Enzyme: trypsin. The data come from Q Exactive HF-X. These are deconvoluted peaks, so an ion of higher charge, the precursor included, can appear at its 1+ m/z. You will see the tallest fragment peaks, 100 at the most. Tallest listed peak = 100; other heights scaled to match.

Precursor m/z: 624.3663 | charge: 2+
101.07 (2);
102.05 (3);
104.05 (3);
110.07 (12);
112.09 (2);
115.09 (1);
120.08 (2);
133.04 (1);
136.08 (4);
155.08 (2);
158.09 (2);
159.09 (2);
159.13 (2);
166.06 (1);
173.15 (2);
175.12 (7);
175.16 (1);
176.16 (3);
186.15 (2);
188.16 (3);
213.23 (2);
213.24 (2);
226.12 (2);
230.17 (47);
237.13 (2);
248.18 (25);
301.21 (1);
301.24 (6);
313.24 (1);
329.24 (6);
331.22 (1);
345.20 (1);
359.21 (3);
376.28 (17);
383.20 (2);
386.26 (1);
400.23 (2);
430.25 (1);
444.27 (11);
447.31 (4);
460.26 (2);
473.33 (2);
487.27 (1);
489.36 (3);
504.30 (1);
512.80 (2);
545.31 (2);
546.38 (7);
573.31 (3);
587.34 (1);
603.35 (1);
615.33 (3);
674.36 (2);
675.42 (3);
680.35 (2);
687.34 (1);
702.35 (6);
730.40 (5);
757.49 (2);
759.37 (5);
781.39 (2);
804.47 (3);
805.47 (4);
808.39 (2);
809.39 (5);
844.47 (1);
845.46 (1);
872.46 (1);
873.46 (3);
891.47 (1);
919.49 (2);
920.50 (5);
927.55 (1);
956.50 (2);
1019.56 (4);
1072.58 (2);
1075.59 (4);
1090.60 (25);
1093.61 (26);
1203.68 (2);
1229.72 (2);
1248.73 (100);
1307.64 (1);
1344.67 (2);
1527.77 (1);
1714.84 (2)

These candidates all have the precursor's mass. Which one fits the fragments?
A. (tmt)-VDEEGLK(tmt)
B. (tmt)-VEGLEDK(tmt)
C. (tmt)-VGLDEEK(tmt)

A fits best.

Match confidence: 0.99
Annotation: [(102.05, "imm(E)"), (230.17, "whole tag"), (301.24, "a1"), (329.24, "b1"), (376.28, "y1"), (444.27, "b2"), (489.36, "y2"), (545.31, "a3"), (546.38, "y3"), (573.31, "b3"), (674.36, "a4"), (675.42, "y4"), (702.35, "b4"), (759.37, "b5"), (804.47, "y5"), (872.46, "b6"), (919.49, "y6")]